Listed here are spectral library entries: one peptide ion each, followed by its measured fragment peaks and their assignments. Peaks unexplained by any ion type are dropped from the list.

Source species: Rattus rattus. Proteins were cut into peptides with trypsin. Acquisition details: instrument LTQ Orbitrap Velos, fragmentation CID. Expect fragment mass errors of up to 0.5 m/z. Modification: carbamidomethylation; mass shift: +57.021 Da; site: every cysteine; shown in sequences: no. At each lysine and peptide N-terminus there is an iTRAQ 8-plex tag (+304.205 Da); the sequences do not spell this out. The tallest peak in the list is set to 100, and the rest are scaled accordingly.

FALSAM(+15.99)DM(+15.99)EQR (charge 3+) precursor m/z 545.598
175.1 11 y(1)
303.3 23 y(2)
362.3 11 b(4)^2+
389.0 57 b(5)-H2O^2+
421.4 44 y(6)^2+
432.3 42 y(3)
452.4 82 b(1)
453.3 13 b(1) isotope
456.9 43 y(7)^2+
471.4 18 b(6)^2+
491.5 15 y(8)-H2O^2+
495.4 14 a(2)
500.4 62 y(8)^2+
523.3 13 b(2)
579.3 20 y(4)
602.5 13 b(8)^2+
636.5 100 b(3)
637.5 24 b(3) isotope
666.7 14 b(9)^2+
694.3 78 y(5)
695.4 23 y(5) isotope
705.5 30 b(4)-H2O
723.5 39 b(4)
724.5 13 b(4) isotope
731.1 14 b(10)^2+
794.6 31 b(5)
795.6 11 b(5) isotope
841.4 66 y(6)
842.4 24 y(6) isotope
912.4 18 y(7)
999.4 13 y(8)
Probability correct: 0.99

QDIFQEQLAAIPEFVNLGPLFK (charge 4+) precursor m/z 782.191
451.3 13 y(1)
533.4 7 b(6)^2+
598.3 21 y(2)
654.0 66 b(8)^2+
661.4 10 b(3)
662.4 5 b(3) isotope
689.6 100 b(9)^2+
725.2 47 b(10)^2+
808.7 42 y(4)
809.6 7 y(4) isotope
839.7 18 y(12)^2+
865.6 66 y(5)
866.8 8 y(5) isotope
875.1 10 y(13)^2+
910.9 20 y(14)^2+
936.6 6 b(5)
967.4 5 y(15)^2+
978.8 22 y(6)
1092.8 14 y(7)
1193.7 10 b(7)
Probability correct: 0.99

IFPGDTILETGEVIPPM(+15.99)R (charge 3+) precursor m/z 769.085
418.5 11 b(1)
419.5 3 b(1) isotope
516.4 100 y(4)
517.4 25 y(4) isotope
565.5 11 b(2)
566.4 3 b(2) isotope
629.4 25 y(5)
630.4 7 y(5) isotope
646.1 4 b(9)^2+
687.6 3 b(10)-H2O^2+
696.6 13 b(10)^2+
725.1 2 b(11)^2+
789.3 25 b(12)^2+
838.8 67 b(13)^2+
896.0 48 b(14)^2+
944.1 3 b(15)^2+
1291.0 5 b(9)
1291.9 3 b(9) isotope
Probability correct: 0.99

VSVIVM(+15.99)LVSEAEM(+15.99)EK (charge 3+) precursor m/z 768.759
404.4 27 b(1)
451.3 100 y(1)
452.4 25 y(1) isotope
532.1 91 b(7)^2+
572.3 28 y(7)^2+
580.4 57 y(2)
703.5 46 b(4)
727.5 64 y(3)
802.7 41 b(5)
803.8 22 b(5) isotope
838.6 23 y(4)-H2O
856.6 75 y(4)
857.5 38 y(4) isotope
927.6 82 y(5) or b(14)^2+
949.7 82 b(6)
950.6 22 b(6) isotope
1056.5 30 y(6)
1062.8 55 b(7)
1143.7 40 y(7)
1144.6 23 y(7) isotope
1161.8 81 b(8)
1162.7 36 b(8) isotope
Probability correct: 0.99